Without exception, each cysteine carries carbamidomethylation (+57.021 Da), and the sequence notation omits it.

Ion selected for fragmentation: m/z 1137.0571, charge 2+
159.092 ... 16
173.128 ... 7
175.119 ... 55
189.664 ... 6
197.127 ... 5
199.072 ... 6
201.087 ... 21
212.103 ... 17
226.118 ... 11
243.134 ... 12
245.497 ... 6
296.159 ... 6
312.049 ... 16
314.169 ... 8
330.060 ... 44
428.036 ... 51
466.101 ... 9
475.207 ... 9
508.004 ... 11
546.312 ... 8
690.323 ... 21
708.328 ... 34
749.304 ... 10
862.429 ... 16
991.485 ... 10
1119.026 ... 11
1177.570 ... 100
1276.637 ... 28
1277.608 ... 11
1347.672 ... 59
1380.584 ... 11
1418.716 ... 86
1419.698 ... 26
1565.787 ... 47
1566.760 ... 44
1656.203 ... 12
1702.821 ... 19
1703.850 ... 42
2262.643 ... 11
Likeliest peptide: EALEQHFAAVWEVMSAGIER
Certainty: 99%
Calculated monoisotopic mass: 2272.0947 Da; Error: +2.2 ppm; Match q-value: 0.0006; Stretches of unproven order: E1-A2, E4-Q5, V13-E19
Peak annotations:
159.092 ... 16 <W immonium>
173.128 ... 7 <n/a>
175.119 ... 55 <y1>
189.664 ... 6 <n/a>
197.127 ... 5 <n/a>
199.072 ... 6 <n/a>
201.087 ... 21 <b2>
212.103 ... 17 <n/a>
226.118 ... 11 <n/a>
243.134 ... 12 <int. LE>
245.497 ... 6 <n/a>
296.159 ... 6 <b3-H2O>
312.049 ... 16 <n/a>
314.169 ... 8 <b3>
330.060 ... 44 <n/a>
428.036 ... 51 <n/a>
466.101 ... 9 <n/a>
475.207 ... 9 <n/a>
508.004 ... 11 <n/a>
546.312 ... 8 <n/a>
690.323 ... 21 <b6-H2O>
708.328 ... 34 <b6>
749.304 ... 10 <n/a>
862.429 ... 16 <y8>
991.485 ... 10 <y9>
1119.026 ... 11 <n/a>
1177.570 ... 100 <y10>
1276.637 ... 28 <y11>
1277.608 ... 11 <n/a>
1347.672 ... 59 <y12>
1380.584 ... 11 <n/a>
1418.716 ... 86 <y13>
1419.698 ... 26 <n/a>
1565.787 ... 47 <y14>
1566.760 ... 44 <n/a>
1656.203 ... 12 <n/a>
1702.821 ... 19 <y15>
1703.850 ... 42 <n/a>
2262.643 ... 11 <n/a>

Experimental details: Phosphopeptide enrichment by HAMMOC; proteomics LC-MS/MS processed with MaxQuant. Enzymatic digestion was performed using trypsin.